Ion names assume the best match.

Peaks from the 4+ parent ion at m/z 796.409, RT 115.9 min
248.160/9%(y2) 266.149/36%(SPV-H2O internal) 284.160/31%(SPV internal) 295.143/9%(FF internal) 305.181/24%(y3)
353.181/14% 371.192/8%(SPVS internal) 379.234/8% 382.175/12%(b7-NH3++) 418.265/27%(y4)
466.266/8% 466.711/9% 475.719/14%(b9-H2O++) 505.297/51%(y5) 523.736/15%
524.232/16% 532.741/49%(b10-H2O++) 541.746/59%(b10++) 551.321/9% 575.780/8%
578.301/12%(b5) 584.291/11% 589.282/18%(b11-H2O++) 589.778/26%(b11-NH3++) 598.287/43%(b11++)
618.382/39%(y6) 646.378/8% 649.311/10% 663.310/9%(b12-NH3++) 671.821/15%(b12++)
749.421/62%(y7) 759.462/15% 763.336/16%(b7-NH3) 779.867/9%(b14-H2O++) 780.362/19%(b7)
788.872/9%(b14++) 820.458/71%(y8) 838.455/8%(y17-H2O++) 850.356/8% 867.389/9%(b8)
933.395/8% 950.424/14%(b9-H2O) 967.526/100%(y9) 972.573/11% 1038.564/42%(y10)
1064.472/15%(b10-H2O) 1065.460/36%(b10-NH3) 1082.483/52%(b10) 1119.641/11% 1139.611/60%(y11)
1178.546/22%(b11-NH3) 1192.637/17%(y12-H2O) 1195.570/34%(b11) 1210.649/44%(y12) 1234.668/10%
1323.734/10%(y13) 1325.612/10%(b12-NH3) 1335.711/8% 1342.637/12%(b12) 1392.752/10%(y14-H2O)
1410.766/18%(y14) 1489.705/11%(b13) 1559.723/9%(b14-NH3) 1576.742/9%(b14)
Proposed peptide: QLAHQSN[Deamidated]STNIFFSPVSIATAFAMLSLGTK
Confidence: fair
Alternatives: QLAHQ[Deamidated]SNSTNIFFSPVSIATAFAMLSLGTK (speculative); Q[Deamidated]LAHQSNSTNIFFSPVSIATAFAMLSLGTK (speculative)
From protein: Alpha-1-antitrypsin (SERPINA1, P01009) | Location: 64-93 | Taxon: Homo sapiens

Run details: Source organism: Homo sapiens. Recorded for this sample: material: lung tissue; clinical group: lung adenocarcinoma tumor; method: nanoLC-MS/MS, Q Exactive Plus, data-dependent, label-free. Protein digestion was performed with trypsin. Which fragmentation method? HCD.